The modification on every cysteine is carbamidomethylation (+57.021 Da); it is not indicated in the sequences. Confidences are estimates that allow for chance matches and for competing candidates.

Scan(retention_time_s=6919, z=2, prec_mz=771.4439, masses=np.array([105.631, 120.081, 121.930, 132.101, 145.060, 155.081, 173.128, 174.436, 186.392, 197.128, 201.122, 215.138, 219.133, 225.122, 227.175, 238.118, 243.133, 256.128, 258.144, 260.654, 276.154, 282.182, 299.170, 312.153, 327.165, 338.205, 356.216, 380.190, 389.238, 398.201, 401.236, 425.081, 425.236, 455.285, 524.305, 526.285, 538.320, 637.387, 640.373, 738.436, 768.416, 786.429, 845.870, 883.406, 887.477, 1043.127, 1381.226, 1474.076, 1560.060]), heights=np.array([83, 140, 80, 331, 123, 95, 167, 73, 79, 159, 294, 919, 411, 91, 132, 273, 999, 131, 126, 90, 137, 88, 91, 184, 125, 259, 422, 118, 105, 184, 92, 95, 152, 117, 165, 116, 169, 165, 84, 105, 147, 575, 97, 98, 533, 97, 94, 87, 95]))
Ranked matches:
1. ELIVSITPGTAAIGSL, probability 99%
Mods: none; Mass error: +1.3 ppm; Explained intensity: 74%; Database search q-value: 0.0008; From protein: Bm5053 (Bm5053, A0A0H5SEQ6); Organism: Brugia malayi; Termini: one end was not made by the enzyme; Stretches of unproven order: E1-L2, S5-I6, P8-A12
Assigned peaks: 132.101 y1+; 145.060 internal-GS; 155.081 internal-PG; 201.122 y2-H2O+; 215.138 a2+; 219.133 y2+; 225.122 b2-H2O+; 227.175 internal-LI; 238.118 internal-TPG-H2O; 243.133 b2+; 256.128 internal-TPG; 258.144 y3-H2O+; 276.154 y3+; 327.165 internal-PGTA; 338.205 b3-H2O+; 356.216 b3+; 389.238 y4+; 398.201 internal-PGTAA; 401.236 internal-VSIT; 455.285 b4+; 524.305 b5-H2O+; 637.387 b6-H2O+; 738.436 b7-H2O+; 768.416 y9-H2O+; 786.429 y9+; 887.477 y10+

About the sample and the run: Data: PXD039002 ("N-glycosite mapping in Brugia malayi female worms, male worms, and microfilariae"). The sample material stems from Brugia malayi. Recorded for this sample: material: whole worms; time: adult female; treatment: PNGase F deglycosylation in 18O water; extract: total tryptic peptides (no enrichment). The peptides come from proteins digested with trypsin. Mass spectrometer Q Exactive, fragmentation HCD.